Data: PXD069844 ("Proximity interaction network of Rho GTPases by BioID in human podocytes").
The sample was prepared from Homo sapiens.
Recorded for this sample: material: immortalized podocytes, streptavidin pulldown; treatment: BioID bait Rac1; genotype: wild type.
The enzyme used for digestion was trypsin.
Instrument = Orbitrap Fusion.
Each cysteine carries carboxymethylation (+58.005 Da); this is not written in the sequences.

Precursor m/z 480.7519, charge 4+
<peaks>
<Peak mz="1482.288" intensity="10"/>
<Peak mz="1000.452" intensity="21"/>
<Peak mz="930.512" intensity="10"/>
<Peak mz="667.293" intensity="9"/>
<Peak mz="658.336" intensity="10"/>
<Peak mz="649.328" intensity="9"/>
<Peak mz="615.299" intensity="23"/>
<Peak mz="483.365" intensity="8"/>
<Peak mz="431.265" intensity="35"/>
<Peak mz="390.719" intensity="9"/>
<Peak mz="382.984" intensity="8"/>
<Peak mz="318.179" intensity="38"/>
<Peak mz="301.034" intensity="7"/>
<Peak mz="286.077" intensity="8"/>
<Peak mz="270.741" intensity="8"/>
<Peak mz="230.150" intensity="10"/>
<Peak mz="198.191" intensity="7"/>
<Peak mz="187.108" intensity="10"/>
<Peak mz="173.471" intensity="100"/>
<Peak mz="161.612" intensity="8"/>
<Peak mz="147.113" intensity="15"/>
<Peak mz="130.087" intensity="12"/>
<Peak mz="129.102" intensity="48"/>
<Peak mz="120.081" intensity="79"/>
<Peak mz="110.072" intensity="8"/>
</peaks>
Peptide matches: {"TKYDNLHLEDLFIGNK": "90%"}
Modifications: none; Formula: C87H134N22O27; Precursor error: -0.2 ppm; Explained intensity: 53%; Backbone bonds with an ion: 5 of 15; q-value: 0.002; Species: Homo sapiens; Neutral mass: 1918.978 Da; Order not shown by the fragments: T1-K2, Y3-D10, L11-F12, G14-N15
Ions assigned:
110.072 imm. H
120.081 imm. F
129.102 y1-H2O
130.087 y1-NH3
147.113 y1
230.150 b2
318.179 y3
431.265 y4
615.299 b10 2+